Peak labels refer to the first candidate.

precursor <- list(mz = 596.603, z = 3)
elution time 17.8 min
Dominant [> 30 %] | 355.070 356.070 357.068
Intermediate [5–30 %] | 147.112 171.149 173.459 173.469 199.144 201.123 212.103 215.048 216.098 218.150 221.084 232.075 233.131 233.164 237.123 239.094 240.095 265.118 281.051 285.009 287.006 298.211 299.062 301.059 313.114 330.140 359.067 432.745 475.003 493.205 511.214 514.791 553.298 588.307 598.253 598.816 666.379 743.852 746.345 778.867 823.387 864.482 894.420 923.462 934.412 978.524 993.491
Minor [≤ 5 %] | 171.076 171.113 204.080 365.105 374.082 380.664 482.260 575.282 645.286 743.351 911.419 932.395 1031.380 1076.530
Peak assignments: 147.11 is y_1+ | 575.28 is y_5+ | 746.35 is y_8+ | 645.29 is y_13++ | 743.35 is y_15++ | 778.87 is y_16++ | 232.08 is b_2+ | 911.42 is b_9+ | 598.25 is b_13-H2O++ | 204.08 is a_2+ | 743.85 is y_15++ M+1
Proposed peptides:
1) AC[+57.0215]APVHAGFMGGGGNQEK (prob. 90%)
Explained intensity: 10%
Bond coverage: 7 of 17
Neutral mass: 1786.787 Da
Order taken from the database: A1-C2, P4-V5, H6-F9, G14-E17

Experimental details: Digestion was done with trypsin. The peptide ions were fragmented by HCD; the mass spectrometer was Orbitrap Fusion.